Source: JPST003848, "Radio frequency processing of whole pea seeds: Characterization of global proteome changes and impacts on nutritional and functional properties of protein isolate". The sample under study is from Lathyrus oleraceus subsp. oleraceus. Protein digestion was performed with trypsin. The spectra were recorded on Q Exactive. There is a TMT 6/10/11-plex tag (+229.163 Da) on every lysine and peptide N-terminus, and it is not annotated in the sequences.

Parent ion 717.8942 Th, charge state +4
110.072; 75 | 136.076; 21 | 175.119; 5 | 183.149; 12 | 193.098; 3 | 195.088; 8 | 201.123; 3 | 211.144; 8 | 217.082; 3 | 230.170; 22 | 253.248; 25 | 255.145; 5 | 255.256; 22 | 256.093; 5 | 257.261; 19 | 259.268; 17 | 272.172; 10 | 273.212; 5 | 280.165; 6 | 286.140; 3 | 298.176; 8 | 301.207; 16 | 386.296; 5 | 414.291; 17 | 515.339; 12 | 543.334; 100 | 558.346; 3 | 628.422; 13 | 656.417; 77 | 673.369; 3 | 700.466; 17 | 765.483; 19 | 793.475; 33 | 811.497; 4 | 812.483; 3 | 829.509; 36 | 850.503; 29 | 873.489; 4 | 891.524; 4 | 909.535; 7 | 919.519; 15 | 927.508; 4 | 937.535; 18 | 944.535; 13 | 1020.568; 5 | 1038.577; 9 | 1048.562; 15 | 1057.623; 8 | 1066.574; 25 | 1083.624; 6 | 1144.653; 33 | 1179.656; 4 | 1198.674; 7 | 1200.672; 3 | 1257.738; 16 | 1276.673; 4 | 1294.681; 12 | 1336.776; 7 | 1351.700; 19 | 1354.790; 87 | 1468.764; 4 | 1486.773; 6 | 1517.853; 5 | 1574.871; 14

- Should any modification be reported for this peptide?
  Modifications to report: none.

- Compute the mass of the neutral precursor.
  Computed: 2867.548 Da. Method: (m/z − 1.00728) × 4.

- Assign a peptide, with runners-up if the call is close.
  {"AIELHGSELDGYPLSIDEAKPR": "99%"}

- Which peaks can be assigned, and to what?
  y1	175.119
y2	272.172
y4	700.466
y5	829.509
y6	944.535
y7	1057.623
y8	1144.653
y9	1257.738
y10	1354.790
y11	1517.853
y12	1574.871
b1	301.207
b2	414.291
b3	543.334
b4	656.417
b5	793.475
b6	850.503
b7	937.535
b8	1066.574
b9	1179.656
b10	1294.681
b11	1351.700
y2-NH3	255.145
y5-H2O	811.497
y5-NH3	812.483
y6-NH3	927.508
y10-H2O	1336.776
b7-H2O	919.519
b8-H2O	1048.562
b10-H2O	1276.673
a1	273.212
a2	386.296
a3	515.339
a4	628.422
a5	765.483
a7	909.535
a8	1038.577
int. PL-CO	183.149
int. HG	195.088
int. LS	201.123
int. PL	211.144
int. SE	217.082
int. PLS-H2O	280.165
int. LDG	286.140
int. PLS	298.176
int. EAK	558.346
int. DEAK	673.369
immonium H	110.072
immonium Y	136.076
intact tag	230.170

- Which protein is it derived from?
  RRM domain-containing protein (KIW84_074014, A0A9D4VQF2, Pisum sativum), residues 512 to 533 (other genes whose proteins hold it: 1).

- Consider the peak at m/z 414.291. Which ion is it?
  The m/z 414.291 peak is b2, meaning the first 2 residues (AI), charge 1+.